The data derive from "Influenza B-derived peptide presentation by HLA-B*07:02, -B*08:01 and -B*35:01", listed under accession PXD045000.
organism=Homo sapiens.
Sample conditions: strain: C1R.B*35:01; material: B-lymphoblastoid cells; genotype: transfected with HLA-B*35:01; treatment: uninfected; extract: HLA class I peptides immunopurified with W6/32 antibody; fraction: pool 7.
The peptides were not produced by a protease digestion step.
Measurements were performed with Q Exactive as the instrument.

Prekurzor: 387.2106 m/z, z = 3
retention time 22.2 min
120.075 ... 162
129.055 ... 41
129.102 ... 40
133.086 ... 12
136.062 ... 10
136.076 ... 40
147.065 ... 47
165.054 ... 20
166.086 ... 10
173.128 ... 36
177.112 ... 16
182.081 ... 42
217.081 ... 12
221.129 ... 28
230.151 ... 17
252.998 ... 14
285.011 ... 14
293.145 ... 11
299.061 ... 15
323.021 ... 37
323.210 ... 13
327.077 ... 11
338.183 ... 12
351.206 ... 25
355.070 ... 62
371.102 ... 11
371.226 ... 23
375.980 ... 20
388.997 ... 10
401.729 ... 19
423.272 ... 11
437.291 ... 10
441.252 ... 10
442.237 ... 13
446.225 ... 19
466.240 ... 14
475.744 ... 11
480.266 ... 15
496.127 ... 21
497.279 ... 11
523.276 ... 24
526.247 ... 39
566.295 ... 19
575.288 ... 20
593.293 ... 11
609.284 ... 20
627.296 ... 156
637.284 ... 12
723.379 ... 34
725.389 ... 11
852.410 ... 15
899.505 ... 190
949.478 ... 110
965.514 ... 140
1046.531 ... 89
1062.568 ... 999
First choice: LPPEEKQRY
Match confidence: 90%
Competing matches: none found
PTMs: none
Calculated monoisotopic mass: 1158.6033 Da
Explained intensity: 12%
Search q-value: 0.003
Explained peaks: 949.478 y7, 1046.531 y8, 182.081 y1, 136.076 immonium Y, 723.379 y5, 852.410 y6, 466.240 y3, 338.183 y2